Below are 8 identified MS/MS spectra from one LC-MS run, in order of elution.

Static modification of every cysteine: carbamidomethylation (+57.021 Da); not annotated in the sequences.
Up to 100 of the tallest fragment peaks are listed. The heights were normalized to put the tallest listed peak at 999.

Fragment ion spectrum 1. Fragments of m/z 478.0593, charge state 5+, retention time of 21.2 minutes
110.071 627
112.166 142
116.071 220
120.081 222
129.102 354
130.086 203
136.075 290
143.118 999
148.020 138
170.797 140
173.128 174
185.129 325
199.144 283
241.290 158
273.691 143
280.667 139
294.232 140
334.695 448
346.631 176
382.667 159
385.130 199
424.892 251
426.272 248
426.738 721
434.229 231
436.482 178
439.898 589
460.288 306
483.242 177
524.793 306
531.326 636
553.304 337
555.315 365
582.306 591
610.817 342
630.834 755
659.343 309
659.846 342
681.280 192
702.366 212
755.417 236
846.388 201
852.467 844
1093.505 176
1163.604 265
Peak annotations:
y4+	460.29
y5+ +A	531.33
y6++ +H	334.70
y7+ +S	755.42
y8+ +P	852.47
y8++	426.74
b4+	426.27
b5+ +E	555.32
internal SCH	385.13
imm. H	110.07
Hits:
#1 KPVTEAQSCHLAIVPSHAVVSR, probability 0.90

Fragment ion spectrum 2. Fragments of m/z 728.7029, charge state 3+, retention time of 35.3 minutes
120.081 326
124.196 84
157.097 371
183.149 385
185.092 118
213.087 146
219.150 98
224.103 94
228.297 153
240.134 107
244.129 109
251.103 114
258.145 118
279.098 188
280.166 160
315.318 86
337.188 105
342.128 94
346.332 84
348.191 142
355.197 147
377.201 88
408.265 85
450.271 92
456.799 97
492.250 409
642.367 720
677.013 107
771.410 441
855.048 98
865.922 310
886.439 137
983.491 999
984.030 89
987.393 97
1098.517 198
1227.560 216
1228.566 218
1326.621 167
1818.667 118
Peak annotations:
y5+	642.37
y6+ +E	771.41
y7+ +D	886.44
y8+ +P	983.49
y8++	492.25
y9+ +D	1098.52
y10+ +E	1227.56
y11+ +V	1326.62
y15++	865.92
b2+ +VG	157.10
b3+ +S	244.13
y6-H2O++	377.20
internal SP	185.09
internal DP	213.09
internal LGS-H2O	240.13
internal LGS	258.15
internal EDP	342.13
internal SLF	348.19
internal GSPL	355.20
imm. F	120.08
y10+ 13C	1228.57
Hits:
#1 VGSPLGSLFVEDPDEPQNRK, probability 0.99

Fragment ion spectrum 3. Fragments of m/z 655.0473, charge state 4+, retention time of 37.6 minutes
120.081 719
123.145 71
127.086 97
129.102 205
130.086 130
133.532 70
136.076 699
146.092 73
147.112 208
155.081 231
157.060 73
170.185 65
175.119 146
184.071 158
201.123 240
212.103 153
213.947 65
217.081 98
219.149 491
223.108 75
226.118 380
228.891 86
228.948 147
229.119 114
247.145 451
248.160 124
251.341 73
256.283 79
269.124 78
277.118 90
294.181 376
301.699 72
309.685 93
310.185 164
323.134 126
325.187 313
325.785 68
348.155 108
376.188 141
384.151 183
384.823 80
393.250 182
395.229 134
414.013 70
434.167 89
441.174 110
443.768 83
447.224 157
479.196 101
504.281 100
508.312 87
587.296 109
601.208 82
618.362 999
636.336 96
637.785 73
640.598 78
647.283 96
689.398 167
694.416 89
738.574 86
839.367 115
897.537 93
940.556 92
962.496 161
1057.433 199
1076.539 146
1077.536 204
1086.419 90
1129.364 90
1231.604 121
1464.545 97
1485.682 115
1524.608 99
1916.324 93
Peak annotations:
y1+ +K	147.11
y2+ +F	294.18
y3+ +V	393.25
y5+ +PQ	618.36
y5++	309.69
y6+ +A	689.40
y9+ +GDT	962.50
y11+ +GG	1076.54
y12++ +P	587.30
b2+ +VF	247.15
b3+ +E	376.19
b4+ +A	447.22
b9+	1057.43
y1-H2O+	129.10
y1-NH3+	130.09
y4-NH3+	504.28
b14-NH3+	1524.61
a2+	219.15
internal GP-CO	127.09
internal GP	155.08
internal DL-CO	201.12
internal GPG	212.10
internal DT	217.08
internal PQ	226.12
internal DL	229.12
internal GPGG	269.12
internal FE	277.12
internal PQV	325.19
internal FEA	348.16
internal PGGGD	384.15
internal FEAM	479.20
imm. F	120.08
imm. Y	136.08
Hits:
#1 VFEAMNSYDLGCGPGGGDTAPQVFK, probability 0.99

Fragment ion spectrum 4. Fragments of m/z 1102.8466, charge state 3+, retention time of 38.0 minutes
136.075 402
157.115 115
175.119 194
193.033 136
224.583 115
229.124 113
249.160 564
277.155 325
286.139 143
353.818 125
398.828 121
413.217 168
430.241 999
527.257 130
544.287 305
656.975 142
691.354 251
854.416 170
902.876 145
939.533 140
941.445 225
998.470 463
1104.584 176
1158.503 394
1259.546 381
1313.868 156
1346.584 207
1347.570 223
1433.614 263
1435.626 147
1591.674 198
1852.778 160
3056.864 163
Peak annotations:
y1+ +R	175.12
y4+ +PGT	430.24
y5+ +N	544.29
y6+ +F	691.35
y7+ +Y	854.42
y8+ +S	941.45
y9+ +G	998.47
y10+ +C	1158.50
y11+ +T	1259.55
y12+ +S	1346.58
y13+ +S	1433.61
y15+ +GT	1591.67
b2+ +IY	277.16
y4-NH3+	413.22
y5-NH3+	527.26
a2+	249.16
internal VDA	286.14
imm. Y	136.08
Hits:
#1 IYVDAVINHMTGSGVSAGTSSTCGSYFNPGTR, probability 0.90

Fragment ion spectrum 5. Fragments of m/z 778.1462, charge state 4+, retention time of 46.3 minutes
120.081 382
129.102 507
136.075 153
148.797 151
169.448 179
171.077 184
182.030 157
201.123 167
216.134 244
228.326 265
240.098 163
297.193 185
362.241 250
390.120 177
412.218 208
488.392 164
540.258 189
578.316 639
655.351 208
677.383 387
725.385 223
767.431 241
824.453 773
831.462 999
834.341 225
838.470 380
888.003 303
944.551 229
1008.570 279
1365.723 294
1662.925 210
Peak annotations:
y3+ +SKK	362.24
y5+ +SE	578.32
y6+ +V	677.38
y7+ +F	824.45
y9+ +AL	1008.57
y12+ +DIE	1365.72
y15++ +PAK	831.46
y16++ +L	888.00
y17++ +L	944.55
b7+	834.34
y1-H2O+	129.10
b2-H2O+	171.08
internal SK	216.13
internal PAK	297.19
internal PAKD	412.22
imm. F	120.08
Hits:
#1 STTCQQQMQELLPAKDIEALFVSESKK, probability 0.90

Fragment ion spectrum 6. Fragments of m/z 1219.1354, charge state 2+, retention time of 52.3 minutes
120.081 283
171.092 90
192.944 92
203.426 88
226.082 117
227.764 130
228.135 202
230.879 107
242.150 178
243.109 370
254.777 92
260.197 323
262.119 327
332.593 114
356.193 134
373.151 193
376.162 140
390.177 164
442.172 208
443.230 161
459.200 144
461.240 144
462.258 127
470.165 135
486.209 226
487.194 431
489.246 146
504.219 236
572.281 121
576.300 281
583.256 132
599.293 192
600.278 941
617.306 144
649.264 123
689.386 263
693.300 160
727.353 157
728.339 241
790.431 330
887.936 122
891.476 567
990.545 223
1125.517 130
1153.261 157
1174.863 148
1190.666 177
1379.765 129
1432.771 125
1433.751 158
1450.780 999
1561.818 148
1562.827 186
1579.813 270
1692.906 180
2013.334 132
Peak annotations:
y2+ +LK	260.20
y4+ +SD	462.26
y5+ +N	576.30
y6+ +L	689.39
y7+ +T	790.43
y8+ +T	891.48
y9+ +V	990.55
y11+ +SL	1190.67
y13+ +PY	1450.78
y14+ +E	1579.81
y15+ +L	1692.91
b2+ +QN	243.11
b3+ +F	390.18
b4+ +N	504.22
b5+ +L	617.31
y13-H2O+	1432.77
y13-NH3+	1433.75
y14-H2O+	1561.82
b2-NH3+	226.08
b3-NH3+	373.15
b4-H2O+	486.21
b4-NH3+	487.19
b5-H2O+	599.29
b5-NH3+	600.28
b6-H2O+	727.35
b6-NH3+	728.34
internal NL	228.14
internal LQ	242.15
internal NF	262.12
internal NLQ	356.19
internal NFN	376.16
internal PYSL	461.24
internal NFNL	489.25
imm. F	120.08
y14-H2O+ 13C	1562.83
Hits:
#1 QNFNLQLEPYSLVTTLNSDLK, probability 0.99

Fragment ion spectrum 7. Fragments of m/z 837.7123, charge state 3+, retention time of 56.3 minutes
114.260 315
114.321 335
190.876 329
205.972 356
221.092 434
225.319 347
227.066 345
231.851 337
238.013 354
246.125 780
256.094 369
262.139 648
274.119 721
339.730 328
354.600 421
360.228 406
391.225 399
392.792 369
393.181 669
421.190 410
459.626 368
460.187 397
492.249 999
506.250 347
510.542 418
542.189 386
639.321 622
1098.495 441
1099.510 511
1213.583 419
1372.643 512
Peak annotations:
y2+ +DK	262.14
y3+ +M	393.18
y4+ +V	492.25
y5+ +F	639.32
y9+	1098.50
b2+ +SW	274.12
a2+	246.13
internal LFV	360.23
internal CLF	421.19
internal LDAC	460.19
Hits:
#1 SWSYGQFEDSILDACLFVMDK, probability 0.90

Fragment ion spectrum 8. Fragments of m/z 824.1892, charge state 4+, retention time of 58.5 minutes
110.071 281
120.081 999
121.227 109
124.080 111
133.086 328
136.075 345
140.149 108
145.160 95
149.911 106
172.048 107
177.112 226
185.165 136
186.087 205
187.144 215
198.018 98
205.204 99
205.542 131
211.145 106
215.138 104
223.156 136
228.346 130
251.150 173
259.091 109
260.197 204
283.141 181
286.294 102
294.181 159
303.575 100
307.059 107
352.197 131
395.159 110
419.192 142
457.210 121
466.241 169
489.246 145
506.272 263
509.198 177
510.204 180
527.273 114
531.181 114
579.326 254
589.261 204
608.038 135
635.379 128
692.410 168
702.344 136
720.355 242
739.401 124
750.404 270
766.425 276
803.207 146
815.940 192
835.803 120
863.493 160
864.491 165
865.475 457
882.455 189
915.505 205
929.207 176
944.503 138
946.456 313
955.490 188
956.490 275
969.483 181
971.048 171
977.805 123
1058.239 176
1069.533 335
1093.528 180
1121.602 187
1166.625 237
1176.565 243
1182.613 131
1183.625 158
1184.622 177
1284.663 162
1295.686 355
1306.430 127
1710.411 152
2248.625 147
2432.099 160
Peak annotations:
y2+ +IK	260.20
y5+ +FVE	635.38
y6+ +D	750.40
y7+ +I	863.49
y11+	1295.69
b2+ +IP	211.15
b7+	720.36
b9+ +PE	946.46
b10+ +F	1093.53
b7-H2O+	702.34
b11-H2O+	1176.57
internal TLH	352.20
internal PSSF	419.19
internal NTLH	466.24
imm. H	110.07
imm. F	120.08
y7+ 13C	864.49
Hits:
#1 IPSSFSTPEFTILNTLHIPSFTIDFVEIK, probability 0.90

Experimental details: Peptides were produced with trypsin as the protease. Instrument used: Q Exactive.